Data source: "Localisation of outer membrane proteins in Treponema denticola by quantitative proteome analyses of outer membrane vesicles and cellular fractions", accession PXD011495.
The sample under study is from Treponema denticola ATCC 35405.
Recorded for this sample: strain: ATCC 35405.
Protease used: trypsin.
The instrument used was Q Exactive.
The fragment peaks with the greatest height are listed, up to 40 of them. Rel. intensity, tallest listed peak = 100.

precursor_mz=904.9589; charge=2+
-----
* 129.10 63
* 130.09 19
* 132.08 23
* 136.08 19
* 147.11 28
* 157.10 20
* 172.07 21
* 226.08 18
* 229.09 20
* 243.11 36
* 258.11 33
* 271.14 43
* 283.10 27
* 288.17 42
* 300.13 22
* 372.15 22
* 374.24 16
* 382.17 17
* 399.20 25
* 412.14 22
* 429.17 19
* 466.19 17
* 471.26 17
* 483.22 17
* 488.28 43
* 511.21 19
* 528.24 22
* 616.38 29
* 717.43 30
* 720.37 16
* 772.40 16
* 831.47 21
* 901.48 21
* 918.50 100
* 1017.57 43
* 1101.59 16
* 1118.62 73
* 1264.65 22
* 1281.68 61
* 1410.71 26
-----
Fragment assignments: 147.11 y1 +K; 374.24 y3 +NI; 488.28 y4 +N; 616.38 y5 +K; 717.43 y6 +T; 831.47 y7 +N; 918.50 y8 +S; 1017.57 y9 +V; 1118.62 y10 +T; 1281.68 y11 +Y; 1410.71 y12 +E; 157.10 b2 +VG; 271.14 b3 +N; 399.20 b4 +Q; 528.24 b5 +E; 130.09 y1-NH3; 471.26 y4-NH3; 901.48 y8-NH3; 1101.59 y10-NH3; 1264.65 y11-NH3; 382.17 b4-NH3; 511.21 b5-NH3; 129.10 a2; 172.07 int. GN; 229.09 int. NN; 243.11 int. NQ; 258.11 int. QE; 300.13 int. GNQ; 372.15 int. NQE; 136.08 imm(Y)
Leading candidate: VGNQEYTVSNTKNNIK
Conf.: firm
Mods: none | Elemental formula: C76H125N23O28 | Precursor error: -1.8 ppm | Intensity explained: 81% | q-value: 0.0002 | Protein match: Outer membrane protein beta-barrel domain-containing protein (TDE_2673, Q73JA2) | Taxon: Treponema denticola | Residues the ladder does not order: V1-G2, N14-I15